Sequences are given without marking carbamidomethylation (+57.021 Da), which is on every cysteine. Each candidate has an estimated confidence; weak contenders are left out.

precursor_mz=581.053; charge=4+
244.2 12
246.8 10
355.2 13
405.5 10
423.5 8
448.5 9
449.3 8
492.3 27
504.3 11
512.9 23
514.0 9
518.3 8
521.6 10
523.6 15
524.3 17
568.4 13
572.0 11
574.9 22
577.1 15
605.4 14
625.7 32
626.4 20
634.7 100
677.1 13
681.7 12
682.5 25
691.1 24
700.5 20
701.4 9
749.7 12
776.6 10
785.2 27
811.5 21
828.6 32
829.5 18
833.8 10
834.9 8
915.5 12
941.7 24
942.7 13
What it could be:
  KPFGHNQSQQDILQEN(-17.03)TILK - 0.30
  something else - 0.70
Interpreted peaks: 700.5 y(6), 828.6 y(7) +Q, 941.7 y(8) +L, 405.5 b(7)^2, 512.9 b(9)^2 +SQ, 634.7 b(11)^2 +QD, 423.5 b(11)^3, 691.1 b(12)^2 +I, 355.2 b(3)-18 or y(3)-18, 625.7 b(11)-18^2 or y(16)-18^3, 811.5 b(14)^2 or y(7)-17, 701.4 y(6) M+1, 829.5 y(7) M+1, 942.7 y(8) M+1

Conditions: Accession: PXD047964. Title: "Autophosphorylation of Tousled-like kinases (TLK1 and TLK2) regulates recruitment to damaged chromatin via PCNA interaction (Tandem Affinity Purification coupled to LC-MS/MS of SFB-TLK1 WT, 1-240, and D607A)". Sampled organism(s): Homo sapiens. The proteins had been digested by trypsin. The instrument used was Orbitrap Fusion Lumos. Expect fragment mass errors of up to 0.5 m/z.